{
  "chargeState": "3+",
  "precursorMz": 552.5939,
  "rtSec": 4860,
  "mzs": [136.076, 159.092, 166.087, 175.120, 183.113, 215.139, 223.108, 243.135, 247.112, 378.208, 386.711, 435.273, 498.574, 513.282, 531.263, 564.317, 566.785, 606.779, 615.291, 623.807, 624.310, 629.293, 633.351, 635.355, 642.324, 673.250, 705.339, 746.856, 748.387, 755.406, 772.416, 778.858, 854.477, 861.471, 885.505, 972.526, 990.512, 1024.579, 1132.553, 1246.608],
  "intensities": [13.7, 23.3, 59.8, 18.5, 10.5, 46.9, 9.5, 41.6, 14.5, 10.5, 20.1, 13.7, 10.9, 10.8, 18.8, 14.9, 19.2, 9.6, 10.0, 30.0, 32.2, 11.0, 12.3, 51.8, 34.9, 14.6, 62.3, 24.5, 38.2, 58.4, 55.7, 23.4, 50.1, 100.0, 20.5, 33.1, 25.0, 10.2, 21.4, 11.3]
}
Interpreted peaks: immonium Y at 136.08, y1 at 175.12, b2-CH4SO at 183.11, b2 at 247.11, y6++ at 386.71, y3 at 435.27, precursor-CH4SO+++ at 531.26, y4 at 564.32, y9++ at 566.79, y10-NH3++ at 615.29, y10++ at 623.81, y10++ M+1 at 624.31, y5 at 635.36, y11++ at 705.34, y12-CH4SO++ at 746.86, y6 at 772.42, y12++ at 778.86, y7 at 885.51, y8 at 972.53, y9 at 1132.55, y10 at 1246.61
Interpretation: VM(+15.99)YNC(+57.02)SLHAEFIR
Reliability: confident, 99%
Mods: oxidation on M2 and carbamidomethylation on C5
Theoretical neutral mass: 1654.7596 Da
Precursor mass error: +0.2 ppm
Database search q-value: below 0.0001
From protein: Glutathione reductase, mitochondrial (gsr-1, Q93379)
Position in protein: 68-80
Observed mass: 1654.760 Da
Stretches of unproven order: F11-I12

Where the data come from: Derived from Caenorhabditis elegans. Sample details: material: whole body; genotype: wild type; treatment: Escherichia coli OP50 (control); time: 12 h post L4 (young adult); medium: peptone-free medium plates. The protease used was trypsin. MS/MS on Orbitrap Fusion Lumos, fragmentation by HCD.